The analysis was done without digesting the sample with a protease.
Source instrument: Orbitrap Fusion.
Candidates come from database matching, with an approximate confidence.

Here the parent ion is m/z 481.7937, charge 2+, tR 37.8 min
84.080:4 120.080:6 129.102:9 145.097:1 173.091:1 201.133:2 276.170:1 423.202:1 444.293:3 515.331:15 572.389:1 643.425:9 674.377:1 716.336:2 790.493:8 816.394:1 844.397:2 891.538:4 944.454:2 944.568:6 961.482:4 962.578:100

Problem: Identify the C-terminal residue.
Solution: Alanine, i.e. A.

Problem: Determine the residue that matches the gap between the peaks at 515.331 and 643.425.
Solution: Spacing 128.094 -> lysine (K), residue mass 128.095.

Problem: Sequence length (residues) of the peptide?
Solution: It contains 9 residues.

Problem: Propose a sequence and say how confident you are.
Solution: ATFKGIVRA 0.99

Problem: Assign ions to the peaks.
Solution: 84.08 = imm K-NH3 | 120.08 = imm F | 145.10 = a2 | 173.09 = b2 | 515.33 = y5 | 643.43 = y6 | 790.49 = y7 | 891.54 = y8 | 962.58 = p

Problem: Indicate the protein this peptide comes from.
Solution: ATP-citrate synthase (ACLY, P53396), residues 352 to 360.

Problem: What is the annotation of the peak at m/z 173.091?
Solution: It is b2 at m/z 173.091: the first 2 residues (AT), charge 1+.

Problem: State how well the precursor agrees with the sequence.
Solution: The error is +2.0 ppm, given a calculated m/z of 481.7927.